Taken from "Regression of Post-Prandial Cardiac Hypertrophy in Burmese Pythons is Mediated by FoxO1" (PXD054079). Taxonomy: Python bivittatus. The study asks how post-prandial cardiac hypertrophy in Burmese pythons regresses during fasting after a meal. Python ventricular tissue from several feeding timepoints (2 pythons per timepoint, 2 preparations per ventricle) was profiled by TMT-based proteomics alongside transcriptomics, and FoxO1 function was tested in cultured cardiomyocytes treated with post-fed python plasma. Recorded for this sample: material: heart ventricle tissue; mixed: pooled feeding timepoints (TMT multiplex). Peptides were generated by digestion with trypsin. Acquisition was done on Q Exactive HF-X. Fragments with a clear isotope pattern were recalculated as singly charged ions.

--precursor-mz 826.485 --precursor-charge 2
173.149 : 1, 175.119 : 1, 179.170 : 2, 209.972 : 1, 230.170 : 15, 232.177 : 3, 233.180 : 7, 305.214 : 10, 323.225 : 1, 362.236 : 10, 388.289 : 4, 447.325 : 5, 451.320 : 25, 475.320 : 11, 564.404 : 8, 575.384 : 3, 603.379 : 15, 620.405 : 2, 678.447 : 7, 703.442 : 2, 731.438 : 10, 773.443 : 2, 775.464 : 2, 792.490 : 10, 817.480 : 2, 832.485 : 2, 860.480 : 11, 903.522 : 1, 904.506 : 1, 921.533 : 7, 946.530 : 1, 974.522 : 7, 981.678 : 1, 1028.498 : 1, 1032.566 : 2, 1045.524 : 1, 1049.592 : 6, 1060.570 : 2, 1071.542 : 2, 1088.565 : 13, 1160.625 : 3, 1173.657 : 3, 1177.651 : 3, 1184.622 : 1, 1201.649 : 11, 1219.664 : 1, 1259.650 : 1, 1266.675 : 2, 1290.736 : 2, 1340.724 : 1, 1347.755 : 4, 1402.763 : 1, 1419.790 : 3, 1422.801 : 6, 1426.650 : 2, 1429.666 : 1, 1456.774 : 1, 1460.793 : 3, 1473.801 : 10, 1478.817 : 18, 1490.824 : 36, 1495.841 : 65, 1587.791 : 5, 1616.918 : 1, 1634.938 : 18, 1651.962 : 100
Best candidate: [TMTpro]-GLQQENNLK[TMTpro] [99%]
PTMs: a TMTpro tag on the N-terminus and a TMTpro tag on K9
Chemical formula: C59[13C]14H124N16[15N]4O22
Cleavages seen: 8 of 8
Source protein: Ubiquitin-associated and SH3 domain-containing protein B (UBASH3B, A0A9F2R850)
Fragment assignments: whole tag 305.21, b1 362.24, a2 447.33, y1 451.32, b2 475.32, y2 564.40, a3 575.38, b3 603.38, y3 678.45, a4 703.44, b4 731.44, y4-NH3 775.46, y4 792.49, precursor-H2O++ 817.48, a5 832.49, b5 860.48, y5-H2O 903.52, y5-NH3 904.51, y5 921.53, a6 946.53, b6 974.52, y6-NH3 1032.57, y6 1049.59, a7 1060.57, b7-NH3 1071.54, b7 1088.57, y7-NH3 1160.63, a8 1173.66, y7 1177.65, b8-NH3 1184.62, b8 1201.65, y8 1290.74, precursor 1651.96